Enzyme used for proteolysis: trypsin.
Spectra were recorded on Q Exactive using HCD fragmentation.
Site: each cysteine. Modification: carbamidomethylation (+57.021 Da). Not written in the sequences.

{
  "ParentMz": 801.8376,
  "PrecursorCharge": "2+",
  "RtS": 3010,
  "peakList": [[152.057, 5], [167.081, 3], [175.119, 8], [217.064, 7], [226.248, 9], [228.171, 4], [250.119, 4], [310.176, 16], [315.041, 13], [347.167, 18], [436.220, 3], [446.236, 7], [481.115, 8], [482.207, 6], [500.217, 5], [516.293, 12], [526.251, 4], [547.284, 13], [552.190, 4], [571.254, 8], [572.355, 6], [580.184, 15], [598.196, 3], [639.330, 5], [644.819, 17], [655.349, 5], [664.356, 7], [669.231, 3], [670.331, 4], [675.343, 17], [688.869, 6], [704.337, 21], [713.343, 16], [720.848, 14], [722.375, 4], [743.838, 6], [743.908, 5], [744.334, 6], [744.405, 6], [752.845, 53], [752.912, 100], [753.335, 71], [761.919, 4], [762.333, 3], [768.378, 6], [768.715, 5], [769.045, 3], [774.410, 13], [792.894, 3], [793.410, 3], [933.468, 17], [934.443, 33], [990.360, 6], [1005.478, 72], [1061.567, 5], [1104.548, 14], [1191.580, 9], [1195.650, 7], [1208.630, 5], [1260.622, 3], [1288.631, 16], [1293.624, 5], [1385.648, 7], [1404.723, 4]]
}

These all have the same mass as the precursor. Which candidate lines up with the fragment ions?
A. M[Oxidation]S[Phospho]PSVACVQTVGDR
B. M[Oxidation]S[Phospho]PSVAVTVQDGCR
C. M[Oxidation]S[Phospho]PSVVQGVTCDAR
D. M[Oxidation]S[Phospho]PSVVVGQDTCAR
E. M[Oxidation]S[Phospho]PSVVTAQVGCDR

Choice A (M[Oxidation]S[Phospho]PSVACVQTVGDR). Matching the b and y ions to the spectrum gives 15 for A, 10 for B, 8 for C, 8 for D and 8 for E.

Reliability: confident, 99%
Explained peaks: 175.119: y1, 217.064: b2-H3PO4, 315.041: b2, 347.167: y3, 446.236: y4, 481.115: b4-H2O, 500.217: b5-H3PO4, 547.284: y5, 571.254: b6-H3PO4, 580.184: b5-H2O, 598.196: b5, 644.819: y12++, 669.231: b6, 675.343: y6, 752.845: precursor-H3PO4++, 774.410: y7, 934.443: y8, 1005.478: y9, 1104.548: y10, 1191.580: y11, 1288.631: y12